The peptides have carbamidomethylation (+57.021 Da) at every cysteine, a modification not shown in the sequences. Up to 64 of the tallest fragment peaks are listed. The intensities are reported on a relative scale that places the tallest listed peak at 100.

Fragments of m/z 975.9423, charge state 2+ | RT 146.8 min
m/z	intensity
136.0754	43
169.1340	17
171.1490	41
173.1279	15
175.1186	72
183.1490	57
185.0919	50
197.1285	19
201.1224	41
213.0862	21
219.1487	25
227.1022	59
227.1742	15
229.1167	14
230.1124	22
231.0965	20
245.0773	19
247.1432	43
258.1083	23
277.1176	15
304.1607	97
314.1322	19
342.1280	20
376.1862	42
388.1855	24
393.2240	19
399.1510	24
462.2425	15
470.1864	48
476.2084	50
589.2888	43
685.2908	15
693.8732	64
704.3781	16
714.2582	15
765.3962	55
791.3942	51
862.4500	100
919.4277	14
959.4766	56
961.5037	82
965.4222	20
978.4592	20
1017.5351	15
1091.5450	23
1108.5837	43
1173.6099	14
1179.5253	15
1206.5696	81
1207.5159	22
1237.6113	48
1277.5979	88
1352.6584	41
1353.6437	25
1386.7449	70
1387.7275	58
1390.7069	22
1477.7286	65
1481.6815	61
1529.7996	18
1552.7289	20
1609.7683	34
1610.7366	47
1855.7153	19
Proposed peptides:
#1 DPEGAEDEFVASIETWR, probability 99%
Formula: C85H123N21O32
Theoretical neutral mass: 1949.8643 Da
Mass error: +2.9 ppm
Matched intensity: 37%
Bond coverage: 13 of 16
Precursor neutral mass: 1949.870 Da
Residues the ladder does not order: D1-P2, I13-E14, T15-W16
Fragment annotation: y1 = 175.1186; a2 = 185.0919; b2 = 213.0862; internal EGA = 258.1083; a3 = 314.1322; b3 = 342.1280; internal EFV = 376.1862; b4 = 399.1510; y3 = 462.2425; b5 = 470.1864; y5 = 704.3781; b7 = 714.2582; y6 = 791.3942; y7 = 862.4500; y8 = 961.5037; y9-NH3 = 1091.5450; y9 = 1108.5837; y10 = 1237.6113; y11 = 1352.6584; y12 = 1481.6815; y13 = 1552.7289; y14 = 1609.7683

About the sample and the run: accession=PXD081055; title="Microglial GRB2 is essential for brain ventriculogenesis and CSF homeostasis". Species of origin: Mus musculus. Conditions of this sample: material: whole brain; genotype: wild type (Grb2 fl/fl control). The peptides come from proteins digested with trypsin. Instrument and fragmentation method: Q Exactive Plus, HCD.